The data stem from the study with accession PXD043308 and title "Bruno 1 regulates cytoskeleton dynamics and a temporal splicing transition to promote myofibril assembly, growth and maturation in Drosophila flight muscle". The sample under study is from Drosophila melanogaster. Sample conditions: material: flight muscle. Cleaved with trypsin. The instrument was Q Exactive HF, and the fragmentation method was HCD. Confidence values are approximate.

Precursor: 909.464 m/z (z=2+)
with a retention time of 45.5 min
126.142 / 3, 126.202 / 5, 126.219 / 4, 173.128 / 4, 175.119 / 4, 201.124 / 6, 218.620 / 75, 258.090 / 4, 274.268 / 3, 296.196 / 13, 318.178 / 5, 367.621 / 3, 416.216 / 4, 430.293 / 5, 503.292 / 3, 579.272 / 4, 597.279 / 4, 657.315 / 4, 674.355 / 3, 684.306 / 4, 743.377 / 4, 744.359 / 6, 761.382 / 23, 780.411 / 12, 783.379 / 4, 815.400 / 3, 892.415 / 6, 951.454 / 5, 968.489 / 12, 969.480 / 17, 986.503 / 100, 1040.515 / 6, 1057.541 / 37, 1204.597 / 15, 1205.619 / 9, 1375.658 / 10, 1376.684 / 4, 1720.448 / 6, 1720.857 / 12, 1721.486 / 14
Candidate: LSLEGNFAPQSGNK(cam)NGK (0.90)
Molecular formula: C77H124N24O27
Calculated mass: 1816.9068 Da
Explained intensity: 59%
Bond coverage: 9 of 16
Precursor neutral mass: 1816.913 Da
Explained peaks: {"a2": 173.128, "b2": 201.124, "b3-H2O": 296.196, "y3": 318.178, "y4": 503.292, "b6-NH3": 597.279, "y6": 674.355, "b7-H2O": 743.377, "b7-NH3": 744.359, "b7": 761.382, "b8-NH3": 815.400, "y9-H2O": 968.489, "y9-NH3": 969.480, "y9": 986.503, "b10-NH3": 1040.515, "b10": 1057.541, "y11": 1204.597, "y13": 1375.658}